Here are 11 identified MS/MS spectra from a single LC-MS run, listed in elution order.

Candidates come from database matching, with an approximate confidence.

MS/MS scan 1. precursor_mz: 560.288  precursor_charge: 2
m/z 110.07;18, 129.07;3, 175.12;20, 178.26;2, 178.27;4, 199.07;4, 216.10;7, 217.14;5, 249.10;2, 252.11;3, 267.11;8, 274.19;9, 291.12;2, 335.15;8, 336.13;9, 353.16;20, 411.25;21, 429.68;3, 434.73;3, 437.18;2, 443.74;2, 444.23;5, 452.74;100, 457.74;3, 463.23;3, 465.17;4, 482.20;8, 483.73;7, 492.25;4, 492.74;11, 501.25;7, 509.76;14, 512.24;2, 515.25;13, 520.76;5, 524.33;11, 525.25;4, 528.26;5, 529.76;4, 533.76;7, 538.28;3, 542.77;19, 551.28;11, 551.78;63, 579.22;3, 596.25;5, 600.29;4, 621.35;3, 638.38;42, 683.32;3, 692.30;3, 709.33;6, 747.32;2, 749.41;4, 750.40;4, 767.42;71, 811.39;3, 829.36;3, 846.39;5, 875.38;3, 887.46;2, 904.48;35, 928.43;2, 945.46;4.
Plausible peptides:
* TNHENIHVR (prob. 99%)
Assigned peaks: 110.07 imm H | 175.12 y1 | 199.07 b2-NH3 | 216.10 b2 | 249.10 int(HE-H2O) | 252.11 int(NH) | 267.11 int(HE) | 274.19 y2 | 335.15 b3-H2O | 336.13 b3-NH3 | 353.16 b3 | 411.25 y3 | 443.74 y7-H2O²⁺ | 444.23 y7-NH3²⁺ | 452.74 y7²⁺ | 465.17 b4-NH3 | 482.20 b4 | 501.25 y8-NH3²⁺ | 509.76 y8²⁺ | 524.33 y4 | 551.28 precursor-H2O²⁺ | 551.78 precursor-NH3²⁺ | 579.22 b5-NH3 | 596.25 b5 | 621.35 y5-NH3 | 638.38 y5 | 692.30 b6-NH3 | 709.33 b6 | 749.41 y6-H2O | 750.40 y6-NH3 | 767.42 y6 | 829.36 b7-NH3 | 846.39 b7 | 887.46 y7-NH3 | 904.48 y7 | 928.43 b8-NH3 | 945.46 b8
Looks chimeric with: MLQM(+15.99)HSNSR (2+, m/z 560.26): 463.23 y4 | 600.29 y5 | 747.32 y6 | 875.38 y7

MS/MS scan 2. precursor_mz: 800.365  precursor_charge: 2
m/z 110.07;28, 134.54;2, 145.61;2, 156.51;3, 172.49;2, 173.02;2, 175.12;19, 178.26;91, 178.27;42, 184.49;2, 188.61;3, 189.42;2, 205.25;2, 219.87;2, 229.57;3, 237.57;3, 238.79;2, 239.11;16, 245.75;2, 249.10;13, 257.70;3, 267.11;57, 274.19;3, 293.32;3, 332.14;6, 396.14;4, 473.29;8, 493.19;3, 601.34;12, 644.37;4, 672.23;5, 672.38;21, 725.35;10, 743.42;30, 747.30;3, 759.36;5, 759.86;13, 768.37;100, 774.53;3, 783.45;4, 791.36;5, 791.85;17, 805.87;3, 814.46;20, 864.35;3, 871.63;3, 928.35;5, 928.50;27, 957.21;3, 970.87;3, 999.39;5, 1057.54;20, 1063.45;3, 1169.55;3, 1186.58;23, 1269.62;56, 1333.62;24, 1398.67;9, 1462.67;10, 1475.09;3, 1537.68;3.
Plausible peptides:
* HEM(+15.99)EENAAAQAQVR (prob. 99%)
Assigned peaks: 110.07 imm H | 175.12 y1 | 239.11 a2 | 249.10 b2-H2O | 267.11 b2 | 274.19 y2 | 396.14 b3-H2O | 473.29 y4 | 601.34 y5 | 672.23 b5 | 672.38 y6 | 743.42 y7 | 768.37 precursor-CH4SO²⁺ | 791.36 precursor-H2O²⁺ | 791.85 precursor-NH3²⁺ | 814.46 y8 | 864.35 b8-CH4SO | 928.35 b8 | 928.50 y9 | 999.39 b9 | 1057.54 y10 | 1063.45 b10-CH4SO | 1169.55 y11-NH3 | 1186.58 y11 | 1269.62 y12-CH4SO | 1333.62 y12 | 1398.67 y13-CH4SO | 1462.67 y13

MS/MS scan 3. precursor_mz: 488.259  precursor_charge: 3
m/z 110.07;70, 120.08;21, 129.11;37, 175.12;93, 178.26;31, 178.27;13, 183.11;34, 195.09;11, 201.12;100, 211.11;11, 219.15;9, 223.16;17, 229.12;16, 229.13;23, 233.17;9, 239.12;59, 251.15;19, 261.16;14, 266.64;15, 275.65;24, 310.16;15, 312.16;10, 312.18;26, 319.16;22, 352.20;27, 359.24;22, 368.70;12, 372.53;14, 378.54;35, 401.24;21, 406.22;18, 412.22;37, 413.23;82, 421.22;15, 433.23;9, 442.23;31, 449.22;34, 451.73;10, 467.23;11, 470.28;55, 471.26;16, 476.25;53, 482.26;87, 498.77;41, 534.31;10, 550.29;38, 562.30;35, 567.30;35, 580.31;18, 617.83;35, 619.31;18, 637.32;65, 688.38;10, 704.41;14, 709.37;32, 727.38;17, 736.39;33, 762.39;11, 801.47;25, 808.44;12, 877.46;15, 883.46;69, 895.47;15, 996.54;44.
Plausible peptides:
* EVTHIFVSHTHR (prob. 99%)
Assigned peaks: 110.07 imm H | 120.08 imm F | 175.12 y1 | 201.12 a2 | 211.11 b2-H2O | 223.16 int(HI-CO) | 229.12 b2 | 233.17 int(IF-CO) | 239.12 int(TH) | 251.15 int(HI) | 261.16 int(IF) | 266.64 y4-H2O²⁺ | 275.65 y4²⁺ | 310.16 y5-H2O²⁺ | 312.16 b3-H2O | 312.18 y2 | 319.16 y5²⁺ | 352.20 int(THI) | 368.70 y6²⁺ | 378.54 y9³⁺ | 412.22 y10³⁺ | 413.23 y3 | 433.23 y7-H2O²⁺ | 442.23 y7²⁺ | 449.22 b4-H2O | 467.23 b4 | 482.26 precursor-H2O³⁺ | 498.77 y8²⁺ | 550.29 y4 | 562.30 b5-H2O | 567.30 y9²⁺ | 580.31 b5 | 617.83 y10²⁺ | 619.31 y5-H2O | 637.32 y5 | 709.37 b6-H2O | 727.38 b6 | 736.39 y6 | 808.44 b7-H2O | 883.46 y7 | 895.47 b8-H2O | 996.54 y8

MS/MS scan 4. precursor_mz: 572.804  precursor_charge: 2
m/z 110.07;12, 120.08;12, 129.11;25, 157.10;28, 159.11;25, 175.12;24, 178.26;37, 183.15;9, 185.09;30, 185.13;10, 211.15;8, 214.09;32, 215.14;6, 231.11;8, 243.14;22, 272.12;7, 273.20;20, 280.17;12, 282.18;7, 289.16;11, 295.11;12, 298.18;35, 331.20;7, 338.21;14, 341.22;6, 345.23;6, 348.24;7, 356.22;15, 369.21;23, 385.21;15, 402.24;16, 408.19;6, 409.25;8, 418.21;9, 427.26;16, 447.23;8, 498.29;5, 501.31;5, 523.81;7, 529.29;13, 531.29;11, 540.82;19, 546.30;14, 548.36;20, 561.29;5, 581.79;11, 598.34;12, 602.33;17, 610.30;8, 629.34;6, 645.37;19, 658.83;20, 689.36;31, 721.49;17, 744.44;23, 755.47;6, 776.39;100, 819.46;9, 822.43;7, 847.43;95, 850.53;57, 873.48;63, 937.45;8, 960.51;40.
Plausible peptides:
* SPLASSAIEGGR (prob. 99%)
Assigned peaks: 157.10 a2 | 175.12 y1 | 185.09 b2 | 280.17 b3-H2O | 282.18 int(PLA) | 289.16 y3 | 298.18 b3 | 341.22 a4 | 369.21 b4 | 418.21 y4 | 529.29 y11²⁺ | 531.29 y5 | 602.33 y6 | 689.36 y7 | 776.39 y8 | 847.43 y9 | 960.51 y10

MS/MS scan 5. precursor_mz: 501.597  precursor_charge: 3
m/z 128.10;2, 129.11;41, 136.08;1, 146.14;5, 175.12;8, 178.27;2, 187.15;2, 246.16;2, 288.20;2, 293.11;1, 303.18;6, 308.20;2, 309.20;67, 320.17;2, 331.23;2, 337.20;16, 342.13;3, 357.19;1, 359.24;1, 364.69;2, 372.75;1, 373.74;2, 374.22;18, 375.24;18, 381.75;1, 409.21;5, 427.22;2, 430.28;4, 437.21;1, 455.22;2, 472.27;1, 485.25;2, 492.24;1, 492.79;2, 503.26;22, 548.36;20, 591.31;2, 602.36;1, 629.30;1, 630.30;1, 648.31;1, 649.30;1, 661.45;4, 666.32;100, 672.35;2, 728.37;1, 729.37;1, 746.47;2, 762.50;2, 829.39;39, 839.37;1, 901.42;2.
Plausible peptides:
* RVWTEGGDTAALAR (prob. 90%)
Assigned peaks: 175.12 y1 | 246.16 y2 | 359.24 y3 | 430.28 y4 | 602.36 y6 | 672.35 b5 | 729.37 b6 | 901.42 b8

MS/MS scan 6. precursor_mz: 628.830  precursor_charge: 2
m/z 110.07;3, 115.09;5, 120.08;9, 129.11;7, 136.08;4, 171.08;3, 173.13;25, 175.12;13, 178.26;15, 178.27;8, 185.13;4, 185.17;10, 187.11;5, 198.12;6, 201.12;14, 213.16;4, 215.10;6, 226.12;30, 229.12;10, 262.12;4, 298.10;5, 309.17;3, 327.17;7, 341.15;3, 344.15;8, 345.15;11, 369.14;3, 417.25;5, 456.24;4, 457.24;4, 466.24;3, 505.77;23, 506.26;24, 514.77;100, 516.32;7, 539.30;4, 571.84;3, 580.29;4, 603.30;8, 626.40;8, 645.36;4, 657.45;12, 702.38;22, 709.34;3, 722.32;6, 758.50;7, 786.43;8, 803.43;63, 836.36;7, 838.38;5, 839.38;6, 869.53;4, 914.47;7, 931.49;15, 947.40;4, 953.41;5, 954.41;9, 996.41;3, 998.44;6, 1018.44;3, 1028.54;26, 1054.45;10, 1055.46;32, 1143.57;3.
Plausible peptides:
* IDPQTGEVLER (prob. 99%)
Assigned peaks: 175.12 y1 | 185.17 int(VL-CO) | 198.12 int(PQ-CO) | 201.12 a2 | 213.16 int(VL) | 226.12 int(PQ) | 229.12 b2 | 327.17 int(PQT) | 341.15 int(DPQ) | 417.25 y3 | 457.24 y8-H2O²⁺ | 466.24 y8²⁺ | 505.77 y9-H2O²⁺ | 506.26 y9-NH3²⁺ | 514.77 y9²⁺ | 516.32 y4 | 645.36 y5 | 702.38 y6 | 803.43 y7 | 931.49 y8 | 1028.54 y9 | 1143.57 y10

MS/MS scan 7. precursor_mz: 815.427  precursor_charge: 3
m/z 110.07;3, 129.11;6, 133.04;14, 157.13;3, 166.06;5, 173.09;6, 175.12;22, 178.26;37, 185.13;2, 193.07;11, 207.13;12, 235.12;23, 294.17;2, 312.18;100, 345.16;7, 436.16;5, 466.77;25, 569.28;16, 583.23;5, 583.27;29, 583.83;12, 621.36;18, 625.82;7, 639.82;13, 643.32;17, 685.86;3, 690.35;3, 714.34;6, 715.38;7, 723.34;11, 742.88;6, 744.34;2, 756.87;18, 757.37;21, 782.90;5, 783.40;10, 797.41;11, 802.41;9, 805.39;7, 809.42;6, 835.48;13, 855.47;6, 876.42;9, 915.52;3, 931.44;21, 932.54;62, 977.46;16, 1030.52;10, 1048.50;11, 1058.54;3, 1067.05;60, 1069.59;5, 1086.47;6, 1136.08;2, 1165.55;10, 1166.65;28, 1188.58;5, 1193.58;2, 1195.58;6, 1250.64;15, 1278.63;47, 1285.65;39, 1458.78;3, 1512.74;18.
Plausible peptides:
* VGPDRENYPHLPHPPVVLDHR (prob. 90%)
Assigned peaks: 110.07 imm H | 175.12 y1 | 207.13 int(PH-CO) | 235.12 int(PH) | 294.17 y2-H2O | 312.18 y2 | 466.77 y8²⁺ | 583.27 b10²⁺ | 583.83 y10²⁺ | 621.36 int(PPVVLD) | 639.82 b11²⁺ | 756.87 b13²⁺ | 757.37 b13²⁺ isotope | 809.42 precursor-H2O³⁺ | 835.48 y7 | 915.52 y8-NH3 | 931.44 b8 | 932.54 y8 | 1058.54 b19-NH3²⁺ | 1067.05 b19²⁺ | 1069.59 y9 | 1136.08 y19-NH3²⁺ | 1165.55 b10 | 1166.65 y10 | 1250.64 a11 | 1278.63 b11 | 1512.74 b13

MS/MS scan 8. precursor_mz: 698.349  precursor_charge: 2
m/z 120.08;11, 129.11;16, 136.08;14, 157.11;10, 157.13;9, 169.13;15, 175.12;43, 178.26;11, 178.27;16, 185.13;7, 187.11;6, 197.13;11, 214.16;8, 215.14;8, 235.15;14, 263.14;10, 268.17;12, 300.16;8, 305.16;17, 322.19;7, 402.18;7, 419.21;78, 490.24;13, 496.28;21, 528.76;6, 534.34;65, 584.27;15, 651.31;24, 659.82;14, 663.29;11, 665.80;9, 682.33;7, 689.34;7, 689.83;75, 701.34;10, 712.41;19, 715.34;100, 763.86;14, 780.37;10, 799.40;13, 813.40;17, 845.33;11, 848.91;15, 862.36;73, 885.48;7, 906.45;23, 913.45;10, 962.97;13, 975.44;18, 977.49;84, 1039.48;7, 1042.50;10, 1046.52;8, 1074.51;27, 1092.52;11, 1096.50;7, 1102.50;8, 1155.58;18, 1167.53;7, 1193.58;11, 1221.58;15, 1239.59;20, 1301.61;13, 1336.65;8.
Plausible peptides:
* RFDAPC(+57.02)DLVFR (prob. 99%)
Assigned peaks: 120.08 imm F | 157.11 y1-H2O | 175.12 y1 | 305.16 y2-NH3 | 322.19 y2 | 402.18 b3-NH3 | 419.21 b3 | 490.24 b4 | 528.76 b9-H2O²⁺ | 534.34 y4 | 689.34 precursor-H2O²⁺ | 689.83 precursor-NH3²⁺ | 845.33 b7-NH3 | 862.36 b7 | 906.45 y7 | 975.44 b8 | 977.49 y8 | 1046.52 a9 | 1074.51 b9 | 1092.52 y9 | 1193.58 a10 | 1221.58 b10 | 1239.59 y10

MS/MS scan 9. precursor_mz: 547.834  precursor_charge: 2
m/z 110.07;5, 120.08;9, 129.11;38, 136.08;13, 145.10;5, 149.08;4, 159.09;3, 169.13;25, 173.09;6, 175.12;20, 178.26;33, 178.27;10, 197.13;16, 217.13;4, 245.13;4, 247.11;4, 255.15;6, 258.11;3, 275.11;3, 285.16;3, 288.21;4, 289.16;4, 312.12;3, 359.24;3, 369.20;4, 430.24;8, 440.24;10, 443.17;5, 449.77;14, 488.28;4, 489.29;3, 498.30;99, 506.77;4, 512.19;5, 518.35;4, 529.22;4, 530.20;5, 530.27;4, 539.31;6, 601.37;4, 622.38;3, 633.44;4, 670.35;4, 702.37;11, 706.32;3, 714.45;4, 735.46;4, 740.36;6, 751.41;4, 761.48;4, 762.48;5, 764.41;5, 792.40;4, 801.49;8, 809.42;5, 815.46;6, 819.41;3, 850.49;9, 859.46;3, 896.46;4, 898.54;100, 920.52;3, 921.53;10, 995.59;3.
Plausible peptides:
* VPPSLLEAIR (prob. 99%)
Assigned peaks: 169.13 a2 | 175.12 y1 | 197.13 b2 | 288.21 y2 | 359.24 y3 | 449.77 y8²⁺ | 488.28 y4 | 489.29 y9-H2O²⁺ | 498.30 y9²⁺ | 601.37 y5 | 714.45 y6 | 801.49 y7 | 898.54 y8 | 995.59 y9

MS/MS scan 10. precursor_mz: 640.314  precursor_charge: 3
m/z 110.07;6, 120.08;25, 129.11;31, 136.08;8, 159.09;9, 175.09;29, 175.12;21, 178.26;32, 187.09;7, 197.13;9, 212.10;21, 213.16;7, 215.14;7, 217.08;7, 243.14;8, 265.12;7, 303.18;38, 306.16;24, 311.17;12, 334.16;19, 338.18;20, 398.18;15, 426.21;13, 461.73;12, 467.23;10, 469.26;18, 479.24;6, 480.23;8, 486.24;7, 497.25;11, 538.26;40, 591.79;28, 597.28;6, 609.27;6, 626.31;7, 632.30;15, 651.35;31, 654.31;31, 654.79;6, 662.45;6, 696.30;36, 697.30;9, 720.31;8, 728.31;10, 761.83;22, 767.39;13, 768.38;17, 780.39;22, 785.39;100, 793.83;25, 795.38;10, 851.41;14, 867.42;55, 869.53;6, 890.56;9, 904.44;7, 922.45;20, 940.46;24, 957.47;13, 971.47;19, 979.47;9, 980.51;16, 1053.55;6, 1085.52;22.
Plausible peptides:
* LENPAETLQQVSESAM(+15.99)R (prob. 90%)
Assigned peaks: 175.12 y1 | 215.14 a2 | 243.14 b2 | 398.18 y7²⁺ | 480.23 y4 | 609.27 y5 | 632.30 y6-CH4SO | 654.31 b6 | 696.30 y6 | 795.38 y7 | 851.41 b8-NH3 | 979.47 b9-NH3

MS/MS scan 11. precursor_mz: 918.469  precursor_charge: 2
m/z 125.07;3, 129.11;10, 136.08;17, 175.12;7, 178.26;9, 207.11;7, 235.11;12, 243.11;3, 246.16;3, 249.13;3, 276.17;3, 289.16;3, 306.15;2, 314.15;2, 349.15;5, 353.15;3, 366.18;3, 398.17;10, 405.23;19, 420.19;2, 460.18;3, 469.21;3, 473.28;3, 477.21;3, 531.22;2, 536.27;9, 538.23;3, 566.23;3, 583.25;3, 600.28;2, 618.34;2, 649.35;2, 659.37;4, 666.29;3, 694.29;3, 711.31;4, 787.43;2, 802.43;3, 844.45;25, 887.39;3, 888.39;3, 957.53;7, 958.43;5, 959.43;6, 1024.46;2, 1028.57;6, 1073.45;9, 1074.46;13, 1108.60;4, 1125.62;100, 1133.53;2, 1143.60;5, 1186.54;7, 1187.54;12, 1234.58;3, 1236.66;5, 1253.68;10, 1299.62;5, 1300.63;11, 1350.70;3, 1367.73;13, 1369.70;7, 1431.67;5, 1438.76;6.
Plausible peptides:
* YAYANQPAIGQWNLAR (prob. 99%)
Assigned peaks: 136.08 imm Y | 175.12 y1 | 207.11 a2 | 235.11 b2 | 243.11 int(NQ) | 246.16 y2 | 306.15 int(AYA) | 314.15 int(ANQ) | 349.15 int(YAN) | 398.17 b3 | 420.19 int(AYAN) | 469.21 b4 | 473.28 y4 | 477.21 int(YANQ) | 566.23 b5-NH3 | 583.25 b5 | 659.37 y5 | 694.29 b6-NH3 | 711.31 b6 | 787.43 y6 | 844.45 y7 | 957.53 y8 | 1028.57 y9 | 1108.60 y10-NH3 | 1125.62 y10 | 1236.66 y11-NH3 | 1253.68 y11 | 1350.70 y12-NH3 | 1367.73 y12 | 1438.76 y13

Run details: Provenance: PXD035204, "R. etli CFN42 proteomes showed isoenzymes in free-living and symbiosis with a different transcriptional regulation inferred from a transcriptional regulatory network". Sample: Rhizobium etli CFN 42. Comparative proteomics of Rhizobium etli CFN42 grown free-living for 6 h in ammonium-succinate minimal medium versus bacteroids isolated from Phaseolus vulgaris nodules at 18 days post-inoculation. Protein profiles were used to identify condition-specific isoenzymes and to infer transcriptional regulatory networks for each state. Recorded for this sample: strain: CFN42; material: bacteroids from root nodules; setting: symbiosis with Phaseolus vulgaris; time: 18 days post-inoculation. Proteolysis was carried out with trypsin. Note that the data were acquired on LTQ with HCD fragmentation.